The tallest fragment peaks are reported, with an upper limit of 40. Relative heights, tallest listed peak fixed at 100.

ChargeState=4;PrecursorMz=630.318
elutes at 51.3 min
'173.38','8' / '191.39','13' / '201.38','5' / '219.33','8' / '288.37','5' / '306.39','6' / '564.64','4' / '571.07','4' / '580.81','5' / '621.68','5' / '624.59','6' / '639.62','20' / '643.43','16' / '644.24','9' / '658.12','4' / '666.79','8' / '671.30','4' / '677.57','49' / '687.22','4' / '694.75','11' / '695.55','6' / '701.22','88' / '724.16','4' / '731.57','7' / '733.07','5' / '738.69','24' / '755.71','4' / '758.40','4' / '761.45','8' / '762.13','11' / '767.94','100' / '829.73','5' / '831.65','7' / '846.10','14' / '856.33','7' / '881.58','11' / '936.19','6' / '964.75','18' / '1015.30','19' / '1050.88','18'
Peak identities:
| m/z | ion |
|---|---|
| 191.39 | a2 |
| 219.33 | b2 |
| 288.37 | b3-H2O |
| 306.39 | b3 |
| 639.62 | y7 |
| 643.43 | y19^3 |
| 738.69 | y22^3 |
| 755.71 | b15^2 |
| 856.33 | y17^2 |
| 881.58 | y9 |
| 936.19 | y18^2 |
| 964.75 | y19^2 |
| 1015.30 | y20^2 |
| 1050.88 | y21^2 |
Sequence: SMSLATGC[Carbamidomethyl]WGRGTGSKLEPGALGPK
Estimated probability: 0.90
PTMs: carbamidomethylation on C8
Formula: C107H176N32O34S2
Matched intensity: 31%
Source protein: Membrane-associated phosphatidylinositol transfer protein 2 isoform X1 (PITPNM2, A0A6J0UCF7)
Measured neutral mass: 2517.243 Da
Order taken from the database: S1-M2, W9-S15, L17-E18, P19-K25

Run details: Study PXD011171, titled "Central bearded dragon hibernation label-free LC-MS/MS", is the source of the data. Sampled organism(s): Pogona vitticeps. The peptides result from digestion with trypsin. Run on Orbitrap Fusion Lumos. Low-resolution MS/MS; allow 0.5 m/z on fragment masses.